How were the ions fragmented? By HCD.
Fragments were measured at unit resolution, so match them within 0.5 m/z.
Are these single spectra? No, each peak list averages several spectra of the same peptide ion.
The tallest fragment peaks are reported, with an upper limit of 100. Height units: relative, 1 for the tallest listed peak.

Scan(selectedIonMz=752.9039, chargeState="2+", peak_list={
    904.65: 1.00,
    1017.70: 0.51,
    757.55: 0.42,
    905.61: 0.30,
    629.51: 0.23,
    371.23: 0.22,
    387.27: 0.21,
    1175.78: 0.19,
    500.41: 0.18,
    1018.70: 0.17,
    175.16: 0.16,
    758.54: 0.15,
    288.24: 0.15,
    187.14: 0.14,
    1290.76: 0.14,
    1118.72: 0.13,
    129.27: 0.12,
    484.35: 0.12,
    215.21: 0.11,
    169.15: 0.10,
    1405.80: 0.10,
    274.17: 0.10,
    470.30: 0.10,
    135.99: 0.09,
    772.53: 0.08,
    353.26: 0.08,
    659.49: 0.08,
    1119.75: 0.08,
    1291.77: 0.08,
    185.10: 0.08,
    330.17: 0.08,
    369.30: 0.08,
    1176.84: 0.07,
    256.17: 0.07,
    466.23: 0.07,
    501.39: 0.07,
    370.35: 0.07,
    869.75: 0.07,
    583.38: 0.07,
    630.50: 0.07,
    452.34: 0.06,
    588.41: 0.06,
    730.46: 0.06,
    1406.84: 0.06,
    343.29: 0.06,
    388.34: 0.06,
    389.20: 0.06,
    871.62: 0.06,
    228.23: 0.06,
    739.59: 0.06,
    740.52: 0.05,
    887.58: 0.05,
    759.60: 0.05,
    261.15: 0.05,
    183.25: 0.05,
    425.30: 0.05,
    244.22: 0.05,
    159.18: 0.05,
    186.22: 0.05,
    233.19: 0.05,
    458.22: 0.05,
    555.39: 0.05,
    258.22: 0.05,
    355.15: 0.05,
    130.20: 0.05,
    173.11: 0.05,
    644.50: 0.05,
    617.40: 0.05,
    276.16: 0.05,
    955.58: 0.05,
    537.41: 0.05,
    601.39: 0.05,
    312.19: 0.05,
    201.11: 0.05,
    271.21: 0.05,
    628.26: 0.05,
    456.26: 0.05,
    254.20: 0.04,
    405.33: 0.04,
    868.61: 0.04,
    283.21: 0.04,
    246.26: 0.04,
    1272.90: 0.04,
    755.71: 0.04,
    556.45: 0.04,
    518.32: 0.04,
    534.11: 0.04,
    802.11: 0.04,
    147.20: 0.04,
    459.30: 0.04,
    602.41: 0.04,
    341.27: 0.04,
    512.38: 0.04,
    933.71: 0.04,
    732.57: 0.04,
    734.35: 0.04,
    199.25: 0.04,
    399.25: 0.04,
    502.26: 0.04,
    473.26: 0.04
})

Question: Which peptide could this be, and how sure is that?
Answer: VDDGTLFQEIVLR, probability 99%

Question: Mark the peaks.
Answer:
ion	m/z
y1	175.16
a2	187.14
b2	215.21
y2	288.24
b3-H2O	312.19
b3	330.17
b4 or y3	387.27
b5-H2O	470.30
y4	500.41
y4 isotope	501.39
b6-H2O	583.38
y10++	588.41
b6	601.39
y5	629.51
y5 isotope	630.50
b7-H2O	730.46
y6-H2O	739.59
y6	757.55
y6 isotope	758.54
y7-NH3	887.58
y7	904.65
y7 isotope	905.61
y8	1017.70
y8 isotope	1018.70
y9	1118.72
y9 isotope	1119.75
y10	1175.78
y10 isotope	1176.84
y11	1290.76
y11 isotope	1291.77
y12	1405.80
y12 isotope	1406.84